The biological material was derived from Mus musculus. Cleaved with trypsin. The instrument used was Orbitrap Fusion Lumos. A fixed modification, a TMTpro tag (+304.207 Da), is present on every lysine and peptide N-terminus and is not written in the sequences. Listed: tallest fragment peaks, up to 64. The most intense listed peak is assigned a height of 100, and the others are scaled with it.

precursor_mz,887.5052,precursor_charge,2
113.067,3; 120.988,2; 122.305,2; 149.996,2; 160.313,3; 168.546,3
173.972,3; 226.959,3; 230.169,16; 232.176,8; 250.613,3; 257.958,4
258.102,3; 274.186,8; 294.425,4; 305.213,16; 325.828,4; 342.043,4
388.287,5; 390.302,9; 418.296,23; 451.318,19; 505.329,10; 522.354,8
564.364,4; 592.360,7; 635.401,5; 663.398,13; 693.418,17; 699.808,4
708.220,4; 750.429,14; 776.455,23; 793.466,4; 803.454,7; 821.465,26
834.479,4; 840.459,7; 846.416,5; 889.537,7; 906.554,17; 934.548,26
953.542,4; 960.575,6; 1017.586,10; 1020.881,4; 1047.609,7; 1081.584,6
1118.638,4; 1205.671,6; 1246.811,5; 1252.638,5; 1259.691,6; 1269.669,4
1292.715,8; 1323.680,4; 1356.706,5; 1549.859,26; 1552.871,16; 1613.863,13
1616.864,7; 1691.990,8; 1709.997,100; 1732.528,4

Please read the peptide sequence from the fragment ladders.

With m/z 887.5052 and charge 2+, the precursor has a neutral mass of 1772.996 Da.

The y series goes from the C-terminus, and its starting value is water plus a proton (19.018):
y1 451.318: +432.300 = K(+304.21)
y2 522.354: +71.036 = A
y4 693.418: +171.064 = a mass that would fit G + N
y5 840.459: +147.041 = M(+15.99)
y6 953.542: +113.083 = L/I
y? 1269.669: +316.127 = residues not identified by this step
y? 1356.706: +87.037 = S
Last y ion to MH+: 417.30 = L/I with the terminal +304.21

b series, read from the N-terminus, beginning at a proton (1.007):
b1 418.296: +417.289 = L/I with the terminal +304.21
b2 505.329: +87.033 = S
b3 592.360: +87.031 = S
b4 663.398: +71.038 = A
b5 750.429: +87.031 = S
b6 821.465: +71.036 = A
b7 934.548: +113.083 = L/I
b8 1081.584: +147.036 = M(+15.99)
b10 1252.638: +171.054 = a mass that would fit G + N
b11 1323.680: +71.042 = A
MH+ - H2O - last b ion: 432.31 = K(+304.21)

What the steps support is LSSASALM[Oxidation]<gap 171.054>AK; they leave the rest open. Any L could be I.

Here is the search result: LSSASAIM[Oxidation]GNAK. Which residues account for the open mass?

The gap of 171.054 is GN, calculated 171.064.
The peptide's calculated mass is 1772.995 Da.

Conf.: 0.99
Marked peaks:
934.55 → b7
821.47 → b6
418.30 → b1
776.46 → y5-64
451.32 → y1
693.42 → y4
906.55 → a7
305.21 → intact tag
750.43 → b5
663.40 → b4
505.33 → b2
1017.59 → b8-64
390.30 → a1
522.35 → y2
1292.72 → y11-64
840.46 → y5
889.54 → y6-64
592.36 → b3
803.45 → b6-18
1047.61 → y8-64
1081.58 → b8
1259.69 → b11-64
1205.67 → y10-64
960.58 → y7-64
1356.71 → y11
1252.64 → b10
635.40 → a4
1118.64 → y9-64
1269.67 → y10
953.54 → y6
1323.68 → b11
564.36 → a3
793.47 → a6